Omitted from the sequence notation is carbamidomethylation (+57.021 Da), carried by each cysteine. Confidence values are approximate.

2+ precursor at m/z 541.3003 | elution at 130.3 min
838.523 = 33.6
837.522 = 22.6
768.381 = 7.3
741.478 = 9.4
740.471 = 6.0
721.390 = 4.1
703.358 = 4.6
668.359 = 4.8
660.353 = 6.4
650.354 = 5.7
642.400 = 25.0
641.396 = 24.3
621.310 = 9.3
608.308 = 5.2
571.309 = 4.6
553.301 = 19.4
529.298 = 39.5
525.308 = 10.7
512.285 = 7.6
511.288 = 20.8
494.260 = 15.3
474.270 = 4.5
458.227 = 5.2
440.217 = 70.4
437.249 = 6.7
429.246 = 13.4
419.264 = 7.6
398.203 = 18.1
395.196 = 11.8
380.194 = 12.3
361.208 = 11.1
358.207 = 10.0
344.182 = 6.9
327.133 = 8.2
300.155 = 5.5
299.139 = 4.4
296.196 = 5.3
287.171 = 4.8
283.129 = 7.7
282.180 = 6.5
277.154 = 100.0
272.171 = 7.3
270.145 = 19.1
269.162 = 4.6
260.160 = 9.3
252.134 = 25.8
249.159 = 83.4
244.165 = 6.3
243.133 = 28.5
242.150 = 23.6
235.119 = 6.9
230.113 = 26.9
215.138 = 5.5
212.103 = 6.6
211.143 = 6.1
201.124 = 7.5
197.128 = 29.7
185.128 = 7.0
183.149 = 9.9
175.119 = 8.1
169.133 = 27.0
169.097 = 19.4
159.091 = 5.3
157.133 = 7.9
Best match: IYYIPATQI
Confidence: 99%
Alternatives: n/a
Mods: none | Theoretical neutral mass: 1080.5855 Da | Mass error: +0.5 ppm | Matched intensity: 59% | Cleavages seen: 6 of 8 | Protein: Ferredoxin oxidoreductase gamma subunit (forG2, O67231) | Residues: 124-132 | Precursor neutral mass: 1080.586 Da | Specificity: one end was not made by the enzyme
Labelled peaks: 260.16 = y2, 361.21 = y3, 529.30 = y5, 277.15 = b2, 440.22 = b3, 553.30 = b4, 650.35 = b5, 721.39 = b6, 242.15 = y2-H2O, 243.13 = y2-NH3, 344.18 = y3-NH3, 511.29 = y5-H2O, 249.16 = a2, 525.31 = a4, 169.10 = internal PA, 183.15 = internal IP-CO, 211.14 = internal IP, 212.10 = internal TQ-H2O, 230.11 = internal TQ, 252.13 = internal PAT-H2O, 270.15 = internal PAT, 282.18 = internal IPA, 299.14 = internal YY-CO, 327.13 = internal YY, 398.20 = internal PATQ

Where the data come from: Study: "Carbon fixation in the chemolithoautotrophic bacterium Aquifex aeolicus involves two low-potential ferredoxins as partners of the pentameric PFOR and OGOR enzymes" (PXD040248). The biological source of the sample is Aquifex aeolicus. Sample details: strain: VF5; material: cells; medium: SME mineral medium with thiosulfate under H2/CO2; time: late exponential phase; extract: total protein extract (5% SDS), S-Trap digestion. Protein digestion was performed with trypsin. Instrument = Q Exactive; fragmentation = HCD.